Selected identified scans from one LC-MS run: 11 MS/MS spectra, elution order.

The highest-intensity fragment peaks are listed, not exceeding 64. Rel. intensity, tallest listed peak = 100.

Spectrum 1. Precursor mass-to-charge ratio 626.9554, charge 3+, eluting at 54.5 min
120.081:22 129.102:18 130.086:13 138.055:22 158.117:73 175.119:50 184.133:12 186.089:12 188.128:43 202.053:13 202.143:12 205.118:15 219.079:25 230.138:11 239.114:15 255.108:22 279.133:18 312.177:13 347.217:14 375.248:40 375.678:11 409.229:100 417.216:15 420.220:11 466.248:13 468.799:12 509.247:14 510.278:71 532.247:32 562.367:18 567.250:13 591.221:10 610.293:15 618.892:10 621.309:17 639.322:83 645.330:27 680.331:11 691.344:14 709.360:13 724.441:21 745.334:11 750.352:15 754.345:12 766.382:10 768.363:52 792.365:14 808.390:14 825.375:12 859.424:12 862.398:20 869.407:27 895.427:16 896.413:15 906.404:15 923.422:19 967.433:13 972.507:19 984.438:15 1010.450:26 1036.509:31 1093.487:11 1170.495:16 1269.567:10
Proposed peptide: (+43.01)-AASVHTVGEDTEETPHR - near certain, 99%
Theoretical neutral mass: 1877.8504 Da
Peak labels:
175.12  y1+
186.09  b2+
205.12  y3++
239.11  HT internal
255.11  b3-H2O+
312.18  y2+
375.68  y6-H2O++
409.23  y3+
509.25  b5+
510.28  y4+
610.29  b6+
621.31  y5-H2O+
639.32  y5+
691.34  b7-H2O+
709.36  b7+
745.33  y13-H2O++
750.35  y6-H2O+
754.35  y13++
766.38  b8+
768.36  y6+
869.41  y7+
895.43  b9+
984.44  y8+
1010.45  b10+
1093.49  b11-H2O+
1170.50  y10+
1269.57  y11+

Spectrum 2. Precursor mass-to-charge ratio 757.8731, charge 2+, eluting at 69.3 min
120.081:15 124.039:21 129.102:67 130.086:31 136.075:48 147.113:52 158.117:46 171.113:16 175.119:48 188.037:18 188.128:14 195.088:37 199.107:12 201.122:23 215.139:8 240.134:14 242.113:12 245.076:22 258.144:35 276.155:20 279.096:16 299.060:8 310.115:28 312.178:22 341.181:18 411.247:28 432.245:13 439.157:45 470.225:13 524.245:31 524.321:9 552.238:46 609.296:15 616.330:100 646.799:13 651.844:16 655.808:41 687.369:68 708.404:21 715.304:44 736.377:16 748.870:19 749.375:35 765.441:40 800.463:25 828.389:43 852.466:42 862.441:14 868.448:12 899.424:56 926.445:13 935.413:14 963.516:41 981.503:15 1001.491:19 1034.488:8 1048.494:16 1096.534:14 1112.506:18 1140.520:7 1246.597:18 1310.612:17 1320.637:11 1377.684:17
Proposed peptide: HGDEIYIAPSGVQ(+0.98)K - near certain, 99%
Theoretical neutral mass: 1513.7413 Da
Peak labels:
129.10  y1-H2O+
130.09  y1-NH3+
136.08  Y immonium
147.11  y1+
195.09  b2+
242.11  PSG internal
245.08  DE internal
258.14  y2-H2O+
276.16  y2+
310.12  b3+
341.18  PSGV internal
432.25  y4+
439.16  b4+
470.23  PSGVQ(+0.98) internal
524.25  a5+
552.24  b5+
616.33  y6+
687.37  y7+
715.30  b6+
748.87  precursor-H2O++
828.39  b7+
899.42  b8+
963.52  y9+
1140.52  b11+
1377.68  y13+

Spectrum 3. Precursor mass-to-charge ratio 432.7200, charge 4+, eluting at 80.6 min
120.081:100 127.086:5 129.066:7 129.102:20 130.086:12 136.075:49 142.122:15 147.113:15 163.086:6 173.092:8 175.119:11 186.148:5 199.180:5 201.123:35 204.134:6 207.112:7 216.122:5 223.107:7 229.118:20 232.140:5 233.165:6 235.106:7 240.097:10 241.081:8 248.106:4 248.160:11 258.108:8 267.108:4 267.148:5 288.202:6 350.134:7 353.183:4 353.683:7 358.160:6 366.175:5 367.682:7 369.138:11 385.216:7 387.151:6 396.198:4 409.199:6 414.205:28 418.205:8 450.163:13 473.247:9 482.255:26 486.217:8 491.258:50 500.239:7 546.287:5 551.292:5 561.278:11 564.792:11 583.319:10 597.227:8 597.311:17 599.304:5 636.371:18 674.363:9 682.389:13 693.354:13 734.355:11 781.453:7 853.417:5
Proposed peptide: VEEQLFPLRDDHTK via the M+1 peak - very likely, 85%
Theoretical neutral mass: 1725.8686 Da
Peak labels:
120.08  F immonium
129.10  y1-H2O+
130.09  y1-NH3+
147.11  y1+
201.12  a2+
229.12  b2+
240.10  EQ-H2O internal
248.16  y2+
258.11  EQ internal
358.16  b3+
369.14  EEQ-H2O internal
385.22  y3+
387.15  EEQ internal
482.26  y8-H2O++
486.22  b4+
491.26  y8++
564.79  y9++
599.30  b5+
734.36  PLRDDH internal

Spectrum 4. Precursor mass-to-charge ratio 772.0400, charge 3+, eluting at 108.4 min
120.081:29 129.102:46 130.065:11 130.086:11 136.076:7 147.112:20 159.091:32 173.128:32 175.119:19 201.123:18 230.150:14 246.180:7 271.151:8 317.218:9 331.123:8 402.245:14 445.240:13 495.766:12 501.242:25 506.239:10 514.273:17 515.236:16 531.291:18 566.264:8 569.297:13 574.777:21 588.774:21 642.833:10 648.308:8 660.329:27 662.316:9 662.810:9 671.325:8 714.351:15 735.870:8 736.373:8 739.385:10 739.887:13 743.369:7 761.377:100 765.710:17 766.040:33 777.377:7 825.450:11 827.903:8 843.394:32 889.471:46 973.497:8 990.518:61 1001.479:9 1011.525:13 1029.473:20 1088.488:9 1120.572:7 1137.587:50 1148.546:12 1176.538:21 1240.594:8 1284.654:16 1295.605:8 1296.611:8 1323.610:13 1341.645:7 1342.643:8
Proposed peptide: NRKDAEEWFFTKTEELNR via the M+1 peak - very likely, 90%
Theoretical neutral mass: 2312.1186 Da
Peak labels:
120.08  F immonium
159.09  W immonium
175.12  y1+
230.15  TK internal
271.15  b2+
402.25  y3+
445.24  y7++
495.77  y8++
506.24  b8-H2O++
514.27  b4+
515.24  b8++
531.29  y4+
569.30  y9++
588.77  b9++
642.83  y10++
660.33  y5+
714.35  b6+
735.87  y11++
736.37  y11++ M+1
743.37  y6-H2O+
761.38  y6+
765.71  precursor-H2O+++
766.04  precursor-NH3+++
843.39  b7+
889.47  y7+
973.50  y8-NH3+
990.52  y8+
1001.48  a8+
1029.47  b8+
1137.59  y9+
1148.55  a9+
1176.54  b9+
1284.65  y10+
1295.61  a10+
1296.61  a10+ M+1
1323.61  b10+

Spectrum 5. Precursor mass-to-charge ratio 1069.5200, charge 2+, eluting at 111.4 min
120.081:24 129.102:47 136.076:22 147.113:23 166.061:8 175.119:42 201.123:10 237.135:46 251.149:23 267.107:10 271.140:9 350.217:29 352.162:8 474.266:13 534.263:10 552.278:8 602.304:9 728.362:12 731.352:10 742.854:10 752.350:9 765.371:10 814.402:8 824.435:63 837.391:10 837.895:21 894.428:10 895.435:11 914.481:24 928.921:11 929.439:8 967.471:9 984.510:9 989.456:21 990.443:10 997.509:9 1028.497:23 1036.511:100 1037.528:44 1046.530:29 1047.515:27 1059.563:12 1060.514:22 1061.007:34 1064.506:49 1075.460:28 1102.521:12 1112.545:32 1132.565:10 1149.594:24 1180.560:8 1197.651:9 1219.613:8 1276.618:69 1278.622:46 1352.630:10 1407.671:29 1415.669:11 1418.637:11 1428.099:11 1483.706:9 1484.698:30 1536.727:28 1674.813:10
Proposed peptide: FGFLHEEELPDHNVAVER - very likely, 90%
Theoretical neutral mass: 2137.0229 Da
Peak labels:
120.08  F immonium
175.12  y1+
352.16  b3+
474.27  y4+
602.30  b5+
731.35  b6+
824.44  y7+
837.39  y14++
967.47  y16++
989.46  b8+
1036.51  y9+
1060.51  precursor-H2O++
1061.01  precursor-NH3++
1102.52  b9+
1132.57  y10-NH3+
1149.59  y10+
1278.62  y11+
1407.67  y12+
1536.73  y13+

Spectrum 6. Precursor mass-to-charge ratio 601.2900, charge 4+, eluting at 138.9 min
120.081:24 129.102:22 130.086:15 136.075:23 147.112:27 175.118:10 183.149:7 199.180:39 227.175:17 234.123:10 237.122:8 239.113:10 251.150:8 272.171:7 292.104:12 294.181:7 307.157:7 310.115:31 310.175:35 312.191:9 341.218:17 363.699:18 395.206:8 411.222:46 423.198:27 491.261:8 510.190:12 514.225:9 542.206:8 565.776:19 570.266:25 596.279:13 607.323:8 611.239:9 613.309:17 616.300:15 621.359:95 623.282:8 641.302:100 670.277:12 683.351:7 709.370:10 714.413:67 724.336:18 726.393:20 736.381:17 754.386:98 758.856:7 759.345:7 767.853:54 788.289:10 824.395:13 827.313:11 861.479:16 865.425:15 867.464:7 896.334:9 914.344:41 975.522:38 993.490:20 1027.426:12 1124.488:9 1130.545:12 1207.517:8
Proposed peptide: GDHLFALLSSETHQEDPITYK via the M+1 peak - very likely, 90%
Theoretical neutral mass: 2400.1598 Da
Peak labels:
120.08  F immonium
129.10  y1-H2O+
130.09  y1-NH3+
136.08  Y immonium
147.11  y1+
199.18  LL-CO internal
227.18  LL internal
239.11  TH internal
251.15  HL internal
292.10  b3-H2O+
294.18  PIT-H2O internal
310.12  b3+
310.18  y2+
312.19  PIT internal
395.21  a4+
411.22  y3+
423.20  b4+
510.19  HQED internal
565.78  y9++
570.27  b5+
613.31  a6+
616.30  y10++
621.36  y5+
641.30  b6+
724.34  y12++
726.39  a7+
736.38  y6+
754.39  b7+
759.35  y13-NH3++
767.85  y13++
824.40  y14++
865.43  y7+
867.46  b8+
993.49  y8+
1130.55  y9+

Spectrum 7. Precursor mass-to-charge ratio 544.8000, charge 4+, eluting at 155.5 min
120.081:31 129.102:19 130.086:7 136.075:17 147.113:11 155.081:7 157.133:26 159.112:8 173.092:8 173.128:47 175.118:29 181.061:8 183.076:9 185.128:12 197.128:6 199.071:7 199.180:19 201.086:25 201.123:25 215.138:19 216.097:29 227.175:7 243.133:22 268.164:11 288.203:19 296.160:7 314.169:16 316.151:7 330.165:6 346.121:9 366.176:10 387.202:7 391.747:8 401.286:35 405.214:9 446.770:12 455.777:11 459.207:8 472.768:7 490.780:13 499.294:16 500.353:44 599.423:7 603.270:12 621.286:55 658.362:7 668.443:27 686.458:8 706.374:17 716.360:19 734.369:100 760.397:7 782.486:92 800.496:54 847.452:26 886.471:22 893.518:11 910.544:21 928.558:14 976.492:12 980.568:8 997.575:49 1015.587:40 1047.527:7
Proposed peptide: KFESEILEAISQNSVVIIR via the M+1 peak - very likely, 85%
Theoretical neutral mass: 2174.1947 Da
Peak labels:
120.08  F immonium
157.13  AI-CO internal
173.09  EA-CO internal
173.13  IS-CO internal
175.12  y1+
183.08  EA-H2O internal
185.13  AI internal
199.18  IL-CO internal
201.09  EA internal
201.12  IS internal
215.14  EI-CO internal
216.10  SQ internal
227.18  IL internal
243.13  EI internal
288.20  y2+
296.16  LEA-H2O internal
314.17  LEA internal
330.17  SEI internal
346.12  ESE internal
387.20  b3-H2O+
391.75  y7-H2O++
401.29  y3+
405.21  b3+
455.78  y8-H2O++
459.21  ESEI internal
499.29  y9-H2O++
500.35  y4+
599.42  y5+
603.27  b5-H2O+
621.29  b5+
668.44  y6-H2O+
686.46  y6+
706.37  a6+
716.36  b6-H2O+
734.37  b6+
782.49  y7-H2O+
800.50  y7+
847.45  b7+
910.54  y8-H2O+
928.56  y8+
976.49  b8+
997.58  y9-H2O+
1015.59  y9+
1047.53  b9+

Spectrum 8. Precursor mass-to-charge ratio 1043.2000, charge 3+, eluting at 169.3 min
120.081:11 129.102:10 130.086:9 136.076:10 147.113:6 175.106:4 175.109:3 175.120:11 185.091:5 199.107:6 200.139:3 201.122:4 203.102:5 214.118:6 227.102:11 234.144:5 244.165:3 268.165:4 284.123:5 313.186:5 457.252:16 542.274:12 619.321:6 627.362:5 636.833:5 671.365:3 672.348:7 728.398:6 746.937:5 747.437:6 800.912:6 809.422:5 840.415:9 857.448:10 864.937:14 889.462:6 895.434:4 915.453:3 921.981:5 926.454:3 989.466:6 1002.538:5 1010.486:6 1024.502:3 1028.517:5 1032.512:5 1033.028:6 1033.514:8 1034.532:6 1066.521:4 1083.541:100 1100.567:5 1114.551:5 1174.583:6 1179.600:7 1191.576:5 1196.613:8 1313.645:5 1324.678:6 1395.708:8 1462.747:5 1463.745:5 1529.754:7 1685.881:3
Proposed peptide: TTPEGSELNIPHVVAWAQIPEETGLPQGR via the M+1 peak - very likely, 90%
Theoretical neutral mass: 3125.5782 Da
Peak labels:
175.11  a2+
175.12  y1+
185.09  b2-H2O+
199.11  TP internal
203.10  b2+
227.10  PE internal
268.17  GLP internal
284.12  PEG internal
313.19  AQI internal
457.25  y4+
542.27  y10++
627.36  y6+
728.40  y7+
840.42  y8-NH3+
857.45  y8+
1024.50  b10-H2O+
1034.53  y19-NH3++
1066.52  y10-NH3+
1083.54  y10+
1179.60  y11-NH3+
1191.58  b22-NH3++
1196.61  y11+
1324.68  y12+
1395.71  y13+
1462.75  y27++

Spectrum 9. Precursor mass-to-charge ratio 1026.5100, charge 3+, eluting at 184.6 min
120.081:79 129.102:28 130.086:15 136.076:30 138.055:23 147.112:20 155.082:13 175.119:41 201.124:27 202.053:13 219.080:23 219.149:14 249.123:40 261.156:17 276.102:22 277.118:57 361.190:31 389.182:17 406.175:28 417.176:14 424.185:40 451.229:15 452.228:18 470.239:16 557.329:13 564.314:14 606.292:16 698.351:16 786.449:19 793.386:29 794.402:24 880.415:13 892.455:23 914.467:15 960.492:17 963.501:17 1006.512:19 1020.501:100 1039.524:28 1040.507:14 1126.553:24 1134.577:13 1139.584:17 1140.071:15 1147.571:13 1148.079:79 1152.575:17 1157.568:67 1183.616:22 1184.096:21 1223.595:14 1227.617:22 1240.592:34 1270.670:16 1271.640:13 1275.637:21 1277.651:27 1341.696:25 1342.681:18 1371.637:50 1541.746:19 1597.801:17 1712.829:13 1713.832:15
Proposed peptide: EFFVTSAPWSVIDQQAIHPELNGATYR via the M+1 peak - very likely, 90%
Theoretical neutral mass: 3075.5090 Da
Peak labels:
120.08  F immonium
136.08  Y immonium
175.12  y1+
201.12  VT internal
249.12  a2+
277.12  b2+
406.18  b3-H2O+
424.19  b3+
470.24  PWSV internal
606.29  b5-H2O+
698.35  PWSVID internal
794.40  y7+
1006.51  y18++
1020.50  y9+
1139.58  y20-NH3++
1148.08  y20++
1157.57  y10+
1183.62  y21++
1270.67  y11+
1275.64  b23-NH3++
1277.65  y23++
1341.70  y12+
1597.80  y14+
1712.83  y15+
1713.83  y15+ M+1

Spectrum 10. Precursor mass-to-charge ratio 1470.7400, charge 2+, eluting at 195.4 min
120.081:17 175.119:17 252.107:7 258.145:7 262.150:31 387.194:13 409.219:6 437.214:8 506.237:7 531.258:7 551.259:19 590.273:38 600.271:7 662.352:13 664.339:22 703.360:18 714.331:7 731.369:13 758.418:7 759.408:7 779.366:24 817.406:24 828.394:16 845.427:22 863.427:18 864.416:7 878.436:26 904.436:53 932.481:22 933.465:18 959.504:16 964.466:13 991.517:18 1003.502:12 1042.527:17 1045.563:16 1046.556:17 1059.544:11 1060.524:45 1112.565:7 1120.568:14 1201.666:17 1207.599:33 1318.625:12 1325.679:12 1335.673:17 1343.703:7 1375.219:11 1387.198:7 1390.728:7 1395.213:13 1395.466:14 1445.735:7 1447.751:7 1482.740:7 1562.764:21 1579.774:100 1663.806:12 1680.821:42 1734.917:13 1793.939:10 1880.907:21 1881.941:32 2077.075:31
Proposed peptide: FGLSSGLSNPVSLTPFQFGVSNLGQEEK via the M+1 peak - very likely, 90%
Theoretical neutral mass: 2938.4713 Da
Peak labels:
120.08  F immonium
258.15  y2-H2O+
387.19  y3-H2O+
531.26  b6-H2O+
590.27  y5+
662.35  b7+
703.36  y6+
731.37  b8-H2O+
817.41  y7+
845.43  b9-H2O+
863.43  b9+
904.44  y8+
1003.50  y9+
1042.53  b11-NH3+
1059.54  b11+
1060.52  y10+
1207.60  y11+
1318.63  y12-NH3+
1335.67  y12+
1343.70  b14-NH3+
1482.74  y13+
1562.76  y14-NH3+
1579.77  y14+
1663.81  y15-NH3+
1680.82  y15+
2077.08  y19+

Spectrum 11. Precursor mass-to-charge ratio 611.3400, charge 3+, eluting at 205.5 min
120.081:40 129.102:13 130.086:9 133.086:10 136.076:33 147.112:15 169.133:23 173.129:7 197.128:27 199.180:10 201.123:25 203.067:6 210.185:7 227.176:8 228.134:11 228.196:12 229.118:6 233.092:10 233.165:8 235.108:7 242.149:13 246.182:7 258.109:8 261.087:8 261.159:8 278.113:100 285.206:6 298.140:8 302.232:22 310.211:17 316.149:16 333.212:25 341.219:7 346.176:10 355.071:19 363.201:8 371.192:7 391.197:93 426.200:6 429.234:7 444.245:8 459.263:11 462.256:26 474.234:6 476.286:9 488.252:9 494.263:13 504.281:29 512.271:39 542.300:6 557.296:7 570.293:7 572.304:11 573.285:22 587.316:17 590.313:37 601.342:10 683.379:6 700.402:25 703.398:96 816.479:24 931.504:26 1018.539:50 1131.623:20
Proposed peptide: YNIIPVLSDILQESVK via the M+1 peak - very likely, 90%
Theoretical neutral mass: 1830.0139 Da
Peak labels:
129.10  y1-H2O+
130.09  y1-NH3+
136.08  Y immonium
147.11  y1+
169.13  PV-CO internal
173.13  LS-CO internal
197.13  PV internal
199.18  II-CO internal
201.12  LS internal
203.07  SD internal
227.18  II internal
228.13  NI internal
229.12  DI internal
242.15  LQ internal
246.18  y2+
258.11  QE internal
261.09  b2-NH3+
278.11  b2+
298.14  LSD-H2O internal
310.21  IPV internal
316.15  LSD internal
333.21  y3+
341.22  NII internal
363.20  a3+
371.19  LQE internal
391.20  b3+
429.23  LSDI internal
444.25  y4-H2O+
462.26  y4+
476.29  a4+
504.28  b4+
512.27  PVLSD internal
572.30  y5-H2O+
573.29  y5-NH3+
590.31  y5+
683.38  b6-NH3+
700.40  b6+
703.40  y6+
816.48  y7+
931.50  y8+
1018.54  y9+
1131.62  y10+

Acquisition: The sample derives from Homo sapiens. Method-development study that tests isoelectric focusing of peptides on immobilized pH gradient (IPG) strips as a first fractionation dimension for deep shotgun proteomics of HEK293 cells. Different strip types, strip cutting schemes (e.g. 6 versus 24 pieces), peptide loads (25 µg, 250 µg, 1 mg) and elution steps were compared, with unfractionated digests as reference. Conditions of this sample: run type: fraction series; strain: HEK293; material: cells; dose: 250 µg peptide; fraction: 03. Proteolytic enzyme: trypsin. The experiment used HCD for fragmentation.